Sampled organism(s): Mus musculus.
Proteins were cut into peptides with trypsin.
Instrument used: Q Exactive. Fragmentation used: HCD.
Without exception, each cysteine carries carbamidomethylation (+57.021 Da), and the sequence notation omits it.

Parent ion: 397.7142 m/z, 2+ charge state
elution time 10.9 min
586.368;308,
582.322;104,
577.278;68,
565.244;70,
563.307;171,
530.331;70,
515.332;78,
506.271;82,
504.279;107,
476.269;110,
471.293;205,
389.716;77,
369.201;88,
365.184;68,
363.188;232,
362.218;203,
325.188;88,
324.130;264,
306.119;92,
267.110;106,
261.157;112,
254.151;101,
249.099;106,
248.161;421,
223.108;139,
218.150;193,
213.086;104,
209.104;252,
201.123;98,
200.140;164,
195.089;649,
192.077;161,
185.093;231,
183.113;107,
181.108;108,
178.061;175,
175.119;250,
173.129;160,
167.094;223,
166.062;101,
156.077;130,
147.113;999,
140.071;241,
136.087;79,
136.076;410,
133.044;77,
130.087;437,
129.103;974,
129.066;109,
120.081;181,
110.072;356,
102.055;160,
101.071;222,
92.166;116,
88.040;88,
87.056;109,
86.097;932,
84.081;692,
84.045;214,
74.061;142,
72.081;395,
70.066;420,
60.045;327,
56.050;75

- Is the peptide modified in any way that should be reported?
  No reportable modification.

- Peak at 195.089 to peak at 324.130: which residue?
  Spacing 129.041 -> glutamate (E), residue mass 129.043.

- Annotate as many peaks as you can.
  70.066 is imm(P), 72.081 is imm(V), 84.045 is imm(E-H2O), 84.081 is imm(K-NH3), 102.055 is imm(E), 110.072 is imm(H), 129.103 is y1-H2O, 130.087 is y1-NH3, 147.113 is y1, 167.094 is a2, 195.089 is b2, 200.140 is y2-H2O, 201.123 is y2-NH3, 218.150 is y2, 254.151 is int. PGV, 306.119 is b3-H2O, 324.130 is b3, 325.188 is int. PGVA, 369.201 is y7++, 471.293 is y5, 577.278 is b6, 582.322 is y6-H2O

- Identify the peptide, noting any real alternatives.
  GHEPGVAK
Confidence: near certain, 98%
Lower-ranked matches: none close

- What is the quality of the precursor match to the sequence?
  That is an error of +7.0 ppm, since the calculated m/z is 397.7114.

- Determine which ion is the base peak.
  The peak at m/z 147.113 is assigned to y1, which represents the last residue (K), charge 1+.

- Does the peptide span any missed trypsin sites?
  No.

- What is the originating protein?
  Claudin-11 (Cldn11, Q60771), residues 109 to 116.